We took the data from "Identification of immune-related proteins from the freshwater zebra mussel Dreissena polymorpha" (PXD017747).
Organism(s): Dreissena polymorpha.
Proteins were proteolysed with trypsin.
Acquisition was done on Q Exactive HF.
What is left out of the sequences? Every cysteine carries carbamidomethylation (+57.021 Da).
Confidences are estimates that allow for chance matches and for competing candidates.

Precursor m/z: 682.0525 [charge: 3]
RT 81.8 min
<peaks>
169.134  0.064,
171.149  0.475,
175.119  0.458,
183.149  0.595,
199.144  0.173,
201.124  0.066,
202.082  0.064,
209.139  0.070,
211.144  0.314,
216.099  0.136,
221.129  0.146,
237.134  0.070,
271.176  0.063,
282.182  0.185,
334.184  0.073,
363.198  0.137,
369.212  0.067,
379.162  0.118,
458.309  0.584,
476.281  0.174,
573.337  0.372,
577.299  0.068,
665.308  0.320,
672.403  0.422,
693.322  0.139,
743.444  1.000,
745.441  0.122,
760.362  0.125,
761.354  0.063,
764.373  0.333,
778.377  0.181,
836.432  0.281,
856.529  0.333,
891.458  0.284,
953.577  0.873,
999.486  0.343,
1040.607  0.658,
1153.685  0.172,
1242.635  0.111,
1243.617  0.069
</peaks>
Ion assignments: y1 175.12, y4 458.31, y5 573.34, y6 672.40, y7 743.44, y8 856.53, y9 953.58, y10 1040.61, y11 1153.69, b2 199.14, b5 577.30, b7 778.38, b8 891.46, y2-NH3 271.18, b7-H2O 760.36, b7-NH3 761.35, a2 171.15, PI-CO internal 183.15, LS internal 201.12, SN internal 202.08, PI internal 211.14, SQ internal 216.10, PIA internal 282.18, SPIA internal 369.21, SQY internal 379.16
Candidates, best first:
* VVSQYSNILSPIAVDAVLR: 99%
Mass error: -0.4 ppm; Explained intensity: 76%; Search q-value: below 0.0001; Protein match: T-complex protein 1 subunit delta (DPMN_101754, A0A9D4LKH8); Position in protein: 271-289; Precursor neutral mass: 2043.136 Da